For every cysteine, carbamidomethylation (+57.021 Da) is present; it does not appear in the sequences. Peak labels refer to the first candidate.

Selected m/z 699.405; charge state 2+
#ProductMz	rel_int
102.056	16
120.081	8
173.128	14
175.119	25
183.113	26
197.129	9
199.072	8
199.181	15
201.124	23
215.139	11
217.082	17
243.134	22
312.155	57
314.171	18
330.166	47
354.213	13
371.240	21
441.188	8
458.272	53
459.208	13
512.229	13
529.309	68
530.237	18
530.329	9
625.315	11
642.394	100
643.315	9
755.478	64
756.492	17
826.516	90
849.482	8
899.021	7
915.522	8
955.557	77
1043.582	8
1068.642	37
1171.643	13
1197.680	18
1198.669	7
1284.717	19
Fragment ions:
y1 +R	175.119
y3 +PV	371.240
y4 +S	458.272
y5 +A	529.309
y6 +L	642.394
y7 +I	755.478
y8 +A	826.516
y9 +E	955.557
y10 +L	1068.642
y11 +E	1197.680
y12 +S	1284.717
b2 +IS	201.124
b3 +E	330.166
y3-NH3	354.213
b2-H2O	183.113
b3-H2O	312.155
b6-H2O	625.315
a2	173.128
internal-PV	197.129
internal-SE-H2O	199.072
internal-EL-CO	215.139
internal-SE	217.082
internal-EL	243.134
internal-LEA	314.171
internal-SELE	459.208
Imm-E	102.056
Candidate peptides: {"ISELEAILASPVR": "secure"}
Chemical formula: C62H108N16O20; Calculated mass: 1396.7926 Da; Share of listed intensity explained: 86%; Backbone bonds with an ion: 11 of 12; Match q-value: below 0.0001; From protein: DNA gyrase subunit A (gyrA, Q0RUP1); Protein positions: 459-471

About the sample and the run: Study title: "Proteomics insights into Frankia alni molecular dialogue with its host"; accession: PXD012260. In terms of species, the sample is from Frankia alni ACN14a. The sample: strain: ACN14a. The sample was digested using trypsin. Run on Q Exactive.